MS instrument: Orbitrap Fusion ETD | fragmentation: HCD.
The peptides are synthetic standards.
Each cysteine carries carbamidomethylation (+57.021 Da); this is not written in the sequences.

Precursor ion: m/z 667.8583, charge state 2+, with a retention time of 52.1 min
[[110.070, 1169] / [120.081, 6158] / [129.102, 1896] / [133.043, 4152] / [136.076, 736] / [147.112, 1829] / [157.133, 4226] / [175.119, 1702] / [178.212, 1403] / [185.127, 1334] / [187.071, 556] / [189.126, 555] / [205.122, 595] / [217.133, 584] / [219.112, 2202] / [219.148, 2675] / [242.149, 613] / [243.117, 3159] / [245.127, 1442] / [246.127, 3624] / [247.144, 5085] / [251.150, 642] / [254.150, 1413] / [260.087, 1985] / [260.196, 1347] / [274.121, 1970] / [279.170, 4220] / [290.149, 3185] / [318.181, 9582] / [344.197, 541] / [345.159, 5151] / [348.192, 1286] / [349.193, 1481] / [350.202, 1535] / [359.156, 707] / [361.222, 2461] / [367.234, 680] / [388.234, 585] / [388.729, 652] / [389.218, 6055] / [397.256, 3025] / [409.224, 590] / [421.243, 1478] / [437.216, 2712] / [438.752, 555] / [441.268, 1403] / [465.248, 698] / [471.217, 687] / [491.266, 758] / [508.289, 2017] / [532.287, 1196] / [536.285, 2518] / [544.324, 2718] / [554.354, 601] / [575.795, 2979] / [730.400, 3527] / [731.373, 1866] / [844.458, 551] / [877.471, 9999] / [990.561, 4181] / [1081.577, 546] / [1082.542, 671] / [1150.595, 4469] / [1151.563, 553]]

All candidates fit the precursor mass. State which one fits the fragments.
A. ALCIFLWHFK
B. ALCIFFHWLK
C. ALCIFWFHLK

It's C: ALCIFWFHLK.

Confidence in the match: confident
What each peak is: immonium H = 110.070, immonium F = 120.081, y1-H2O = 129.102, immonium C(cam) = 133.043, y1 = 147.112, a2 = 157.133, b2 = 185.127, y2 = 260.196, b3 = 345.159, y3 = 397.256, internal WFH = 471.217, y4 = 544.324, y8 2+ = 575.795, y5 = 730.400, y6 = 877.471, y7 = 990.561, y8 = 1150.595